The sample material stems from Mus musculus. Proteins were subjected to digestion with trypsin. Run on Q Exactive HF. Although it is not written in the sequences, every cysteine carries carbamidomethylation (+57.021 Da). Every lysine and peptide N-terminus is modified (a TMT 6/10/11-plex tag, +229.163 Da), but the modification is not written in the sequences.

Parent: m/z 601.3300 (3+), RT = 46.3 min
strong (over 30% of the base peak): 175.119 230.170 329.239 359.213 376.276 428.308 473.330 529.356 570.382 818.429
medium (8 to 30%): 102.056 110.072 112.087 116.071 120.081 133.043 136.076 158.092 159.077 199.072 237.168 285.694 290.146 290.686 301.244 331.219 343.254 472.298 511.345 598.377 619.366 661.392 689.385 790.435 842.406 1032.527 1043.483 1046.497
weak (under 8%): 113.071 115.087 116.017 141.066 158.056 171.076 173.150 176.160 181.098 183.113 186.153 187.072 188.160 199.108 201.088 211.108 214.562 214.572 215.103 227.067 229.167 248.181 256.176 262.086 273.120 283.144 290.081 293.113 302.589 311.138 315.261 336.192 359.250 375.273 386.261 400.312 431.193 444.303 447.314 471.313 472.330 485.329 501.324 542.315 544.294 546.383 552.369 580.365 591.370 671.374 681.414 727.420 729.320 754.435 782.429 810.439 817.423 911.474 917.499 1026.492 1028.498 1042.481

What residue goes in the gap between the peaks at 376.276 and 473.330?
That is a gap of 97.054, so it matches proline (P) (residue mass 97.053).

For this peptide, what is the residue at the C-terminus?
Lysine, K.

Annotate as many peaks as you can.
376.276	y1 +K
473.330	y2 +P
237.168	y2(2+)
570.382	y3 +P
285.694	y3(2+)
329.239	b1 +V
428.308	b2 +V
529.356	b3 +T
689.385	b4 +C
818.429	b5 +E
917.499	b6 +V
1032.527	b7 +D
359.250	y1-NH3
552.369	y3-H2O
681.414	y4-H2O
511.345	b3-H2O
671.374	b4-H2O
301.244	a1
400.312	a2
661.392	a4
790.435	a5
159.077	internal-DA-CO
187.072	internal-DA
201.088	internal-AE
215.103	internal-VD
262.086	internal-TC
290.081	internal-CE
102.056	Imm-E
133.043	Imm-C(cam)
230.170	whole tag

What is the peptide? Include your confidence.
VVTCEVDAEPPK
Match probability: 99%

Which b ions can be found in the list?
b1, b2, b3, b4, b5, b6 and b7.

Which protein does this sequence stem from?
Catechol O-methyltransferase domain-containing protein 1 (Comtd1, Q8BIG7), residues 130 to 141.

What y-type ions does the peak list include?
y1, y2 and y3.